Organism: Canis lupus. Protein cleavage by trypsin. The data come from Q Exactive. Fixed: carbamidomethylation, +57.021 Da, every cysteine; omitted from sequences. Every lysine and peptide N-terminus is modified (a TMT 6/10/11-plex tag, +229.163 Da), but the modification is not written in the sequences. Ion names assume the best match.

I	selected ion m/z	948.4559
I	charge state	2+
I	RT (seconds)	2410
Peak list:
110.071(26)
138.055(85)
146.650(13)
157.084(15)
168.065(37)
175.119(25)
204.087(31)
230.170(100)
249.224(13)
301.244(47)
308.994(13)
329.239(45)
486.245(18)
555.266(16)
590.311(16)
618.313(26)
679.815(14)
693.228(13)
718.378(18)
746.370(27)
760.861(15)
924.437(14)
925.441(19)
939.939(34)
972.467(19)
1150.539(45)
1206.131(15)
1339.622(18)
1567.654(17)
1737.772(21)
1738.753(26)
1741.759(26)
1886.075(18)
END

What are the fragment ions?
y1 175.119
y4 486.245
y8 924.437
y10 1150.539
b1 329.239
b3 618.313
b4 746.370
b6 972.467
b7²⁺ 555.266
b9 1339.622
a1 301.244
a3 590.311
a4 718.378
parent-NH3²⁺ 939.939
imm. H 110.071
whole tag 230.170

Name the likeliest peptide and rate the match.
VCEQPEHMVAHSSR 99%

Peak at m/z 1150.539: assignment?
m/z 1150.539 = y10; the last 10 residues (PEHMVAHSSR), charge 1+.

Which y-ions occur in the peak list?
y1, y4, y8 and y10.